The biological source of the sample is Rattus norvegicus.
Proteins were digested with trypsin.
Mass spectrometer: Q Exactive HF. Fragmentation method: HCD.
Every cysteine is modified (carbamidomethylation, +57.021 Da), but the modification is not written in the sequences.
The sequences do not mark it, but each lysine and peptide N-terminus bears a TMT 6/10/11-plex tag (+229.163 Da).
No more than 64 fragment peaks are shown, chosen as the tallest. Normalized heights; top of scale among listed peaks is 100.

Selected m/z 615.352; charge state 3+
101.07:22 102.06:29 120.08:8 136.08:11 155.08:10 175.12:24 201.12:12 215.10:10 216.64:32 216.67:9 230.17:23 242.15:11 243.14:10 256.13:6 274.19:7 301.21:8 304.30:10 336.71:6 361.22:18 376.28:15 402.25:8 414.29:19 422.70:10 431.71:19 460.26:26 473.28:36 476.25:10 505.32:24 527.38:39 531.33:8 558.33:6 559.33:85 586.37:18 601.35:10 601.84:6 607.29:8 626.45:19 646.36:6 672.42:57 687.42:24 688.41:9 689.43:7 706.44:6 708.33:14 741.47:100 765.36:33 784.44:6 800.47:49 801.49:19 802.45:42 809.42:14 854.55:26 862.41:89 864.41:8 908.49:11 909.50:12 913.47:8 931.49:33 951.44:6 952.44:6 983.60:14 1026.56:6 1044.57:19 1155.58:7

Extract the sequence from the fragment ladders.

Precursor m/z = 615.352, charge = 3+, neutral mass = 1843.034 Da.

y series, read from the C-terminus, beginning at water plus a proton (19.018):
y1 175.12: +156.10 = R
y2 274.19: +99.07 = V
y3 402.25: +128.06 = Q
y4 473.28: +71.03 = A
y5 586.37: +113.09 = L/I
y6 687.42: +101.05 = T
y7 802.45: +115.03 = D
y8 931.49: +129.04 = E
y9 1044.57: +113.08 = L/I
From the last y ion to the intact peptide (MH+): 799.47 = a gap (residues unknown)

b series (read from the N-terminus; start 1.007, a proton):
b2 460.26: +459.25 = a gap that may be E + T, or M + V, after taking off the terminal +229.16 (this step gives no order)
b3 559.33: +99.07 = V
b4 672.42: +113.09 = L/I
b5 800.47: +128.05 = Q

Partial sequence: [459.25 Da]VLQLEDTLAQVR. Any L could be I.

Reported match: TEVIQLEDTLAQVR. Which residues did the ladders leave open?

(+229.16)-TE weighs 459.253, for the gap of 459.25.
The peptide's calculated mass is 1843.025 Da.

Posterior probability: 0.99
Annotated peaks: 101.07 (Q immonium), 102.06 (E immonium), 175.12 (y1), 230.17 (intact tag), 274.19 (y2), 402.25 (y3), 460.26 (b2), 473.28 (y4), 531.33 (a3), 559.33 (b3), 586.37 (y5), 672.42 (b4), 687.42 (y6), 784.44 (y7-H2O), 800.47 (b5), 802.45 (y7), 913.47 (y8-H2O), 931.49 (y8), 1026.56 (y9-H2O), 1044.57 (y9)
Looks chimeric with: AILVDLEPGTMDSVR/3 at m/z 615.67, with 361.22 (y3), 414.29 (b2), 476.25 (y4), 527.38 (b3), 607.29 (y5), 626.45 (b4), 708.33 (y6), 741.47 (b5), 765.36 (y7), 854.55 (b6), 862.41 (y8), 983.60 (b7)